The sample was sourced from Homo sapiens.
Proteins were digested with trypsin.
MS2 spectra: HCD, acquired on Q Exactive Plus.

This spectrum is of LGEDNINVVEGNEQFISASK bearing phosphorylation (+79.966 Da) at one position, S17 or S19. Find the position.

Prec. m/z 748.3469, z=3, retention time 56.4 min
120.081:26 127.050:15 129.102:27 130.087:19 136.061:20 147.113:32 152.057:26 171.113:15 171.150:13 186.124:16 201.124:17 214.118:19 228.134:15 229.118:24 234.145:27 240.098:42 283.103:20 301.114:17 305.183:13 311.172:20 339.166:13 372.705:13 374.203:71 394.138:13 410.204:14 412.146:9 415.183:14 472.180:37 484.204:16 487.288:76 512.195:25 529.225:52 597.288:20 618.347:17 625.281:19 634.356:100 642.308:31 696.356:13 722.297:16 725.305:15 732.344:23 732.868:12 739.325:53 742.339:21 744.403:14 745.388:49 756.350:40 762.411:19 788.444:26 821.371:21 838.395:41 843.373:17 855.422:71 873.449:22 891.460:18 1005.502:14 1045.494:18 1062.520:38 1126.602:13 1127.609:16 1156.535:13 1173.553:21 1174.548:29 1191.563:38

Agreement with y2 at 234.145 and y3 at 305.183 is found for S17 but not for S19. The answer is S17, corresponding to LGEDNINVVEGNEQFIS[+79.9663]ASK.

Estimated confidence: 99%
Fragment assignments:
ion	m/z
y1 +K	147.113
y2 +S	234.145
y3 +A	305.183
y4 +S[+79.9663]	472.180
b2 +LG	171.113
b4 +ED	415.183
b5 +N	529.225
b6 +I	642.308
b7 +N	756.350
b8 +V	855.422
y1-18	129.102
y1-17	130.087
y4-98	374.203
y5-98	487.288
y6-98	634.356
y7-98	762.411
y8-98	891.460
y9-98	1005.502
y10-98	1062.520
y11-98	1191.563
b5-17	512.195
b6-17	625.281
b7-17	739.325
b8-17	838.395
parent-18^3+	742.339
internal-NV-28	186.124
internal-VE-28	201.124
internal-NV	214.118
internal-NI	228.134
internal-VE	229.118
internal-EGN-18	283.103
internal-EGN	301.114
immonium F	120.081